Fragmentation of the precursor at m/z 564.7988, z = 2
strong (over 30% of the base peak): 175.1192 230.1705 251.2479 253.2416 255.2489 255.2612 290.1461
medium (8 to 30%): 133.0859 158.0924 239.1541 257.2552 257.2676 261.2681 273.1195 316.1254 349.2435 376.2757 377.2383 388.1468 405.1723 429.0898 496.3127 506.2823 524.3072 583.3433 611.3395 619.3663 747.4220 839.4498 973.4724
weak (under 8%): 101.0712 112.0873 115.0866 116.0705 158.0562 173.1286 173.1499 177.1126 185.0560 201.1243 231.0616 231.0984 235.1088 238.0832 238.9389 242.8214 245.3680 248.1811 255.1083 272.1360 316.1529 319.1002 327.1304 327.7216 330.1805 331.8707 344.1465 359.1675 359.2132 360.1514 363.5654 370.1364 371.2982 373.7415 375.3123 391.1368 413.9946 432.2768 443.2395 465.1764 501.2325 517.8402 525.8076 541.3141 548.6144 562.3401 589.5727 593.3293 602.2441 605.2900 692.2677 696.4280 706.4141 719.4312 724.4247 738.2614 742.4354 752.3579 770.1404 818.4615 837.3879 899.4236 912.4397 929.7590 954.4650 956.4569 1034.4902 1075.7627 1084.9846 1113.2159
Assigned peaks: {"175.12": "y1 +R", "290.15": "y2 +D", "405.17": "y3 +N(deam)", "605.29": "y5 +SL", "752.36": "y6 +F", "377.24": "b1 +(tmt)-F", "524.31": "b2 +F", "611.34": "b3 +S", "724.42": "b4 +L", "839.45": "b5 +N(deam)", "158.09": "y1-NH3", "272.14": "y2-H2O", "273.12": "y2-NH3", "388.15": "y3-NH3", "501.23": "y4-NH3", "593.33": "b3-H2O", "706.41": "b4-H2O", "349.24": "a1", "496.31": "a2", "583.34": "a3", "696.43": "a4", "316.15": "internal SLN(deam)", "344.15": "internal LN(deam)D", "112.09": "immonium R-NH3", "230.17": "whole tag"}
Suggested sequence: (tmt)-FFSLN(deam)DR
ID confidence: very high, 99%
Formula: C49[13C]4H78N11[15N]O15
Intensity explained: 43%
Bond coverage: 6 of 6
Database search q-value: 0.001
Protein match: Cytochrome P450 1A (A0A3Q2CQH2)
Position in protein: 256-262
Species: Cyprinodon variegatus
Precursor neutral mass: 1127.583 Da

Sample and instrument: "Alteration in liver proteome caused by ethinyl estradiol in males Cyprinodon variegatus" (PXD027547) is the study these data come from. The sample under study is from Cyprinodon variegatus. Experimental condition: run type: fraction series; material: liver; sex: male; TMT mix: 5 ethinyl estradiol 100 ng/L pools and 5 solvent control (DMSO) pools; time: 7 days exposure. Digestion of the proteins employed trypsin. Instrument used: LTQ Orbitrap Elite.